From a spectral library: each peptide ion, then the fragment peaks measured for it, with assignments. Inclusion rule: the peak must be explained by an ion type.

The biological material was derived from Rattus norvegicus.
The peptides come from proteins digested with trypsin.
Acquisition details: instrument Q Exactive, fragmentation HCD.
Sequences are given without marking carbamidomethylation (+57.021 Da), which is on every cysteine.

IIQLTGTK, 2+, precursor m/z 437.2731
147.113 : 83 (y1), 199.180 : 100 (a2), 227.175 : 18 (b2), 305.182 : 17 (y3), 406.229 : 33 (y4), 519.315 : 28 (y5), 629.362 : 18 (y6-H2O), 630.348 : 42 (y6-NH3), 647.371 : 67 (y6), 760.454 : 37 (y7)
Probability correct: 99%

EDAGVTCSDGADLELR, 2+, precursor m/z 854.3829
175.119 : 100 (y1), 288.203 : 16 (y2), 355.125 : 19 (b4-H2O), 417.249 : 14 (y3), 668.318 : 90 (y12++), 732.348 : 43 (y14++), 773.415 : 22 (y7), 975.476 : 26 (y9), 1135.510 : 28 (y10), 1236.551 : 84 (y11)
1335.627 : 72 (y12)
Probability correct: 99%

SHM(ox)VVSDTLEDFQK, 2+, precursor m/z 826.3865
147.113 : 7 (y1), 197.103 : 13 (a2), 207.090 : 2 (b2-H2O), 219.117 : 4 (internal-M(ox)V-CO), 225.098 : 100 (b2), 247.113 : 3 (internal-M(ox)V), 257.161 : 5 (y2-H2O), 258.145 : 8 (y2-NH3), 275.173 : 6 (y2), 276.136 : 3 (internal-FQ)
308.135 : 22 (b3-CH4SO), 346.181 : 3 (internal-M(ox)VV), 354.125 : 7 (b3-H2O), 372.133 : 41 (b3), 407.203 : 7 (b4-CH4SO), 422.239 : 14 (y3), 443.208 : 4 (a4), 471.202 : 23 (b4), 506.275 : 4 (b5-CH4SO), 537.269 : 14 (y4)
542.277 : 5 (a5), 570.268 : 16 (b5), 593.306 : 2 (b6-CH4SO), 666.307 : 5 (y5), 708.329 : 3 (b7-CH4SO), 772.336 : 2 (b7), 779.395 : 4 (y6), 794.385 : 7 (precursor-CH4SO++), 855.373 : 3 (b8-H2O), 873.366 : 3 (b8)
880.445 : 9 (y7), 995.468 : 8 (y8), 1064.481 : 2 (y9-H2O), 1082.500 : 32 (y9), 1115.498 : 3 (b10), 1181.564 : 30 (y10), 1230.529 : 7 (b11), 1280.642 : 19 (y11), 1363.673 : 25 (y12-CH4SO), 1377.590 : 3 (b12)
1427.673 : 17 (y12)
Probability correct: 99%

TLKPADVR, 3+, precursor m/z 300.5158
158.093 : 17 (y1-NH3), 175.119 : 79 (y1), 187.145 : 45 (a2), 195.113 : 10 (y3++), 197.129 : 100 (b2-H2O), 215.139 : 37 (b2), 274.187 : 54 (y2), 279.161 : 10 (y5++), 354.213 : 21 (b7-H2O++), 389.213 : 16 (y3)
557.306 : 45 (y5)
Probability correct: 95%

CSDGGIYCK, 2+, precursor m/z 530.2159
147.113 : 62 (y1), 220.074 : 69 (a2), 230.078 : 9 (internal-DGG), 248.070 : 22 (b2), 307.144 : 100 (y2), 343.161 : 15 (internal-DGGI), 470.206 : 92 (y3), 640.313 : 19 (y5), 697.333 : 62 (y6), 812.358 : 59 (y7)
899.386 : 42 (y8)
Probability correct: 99%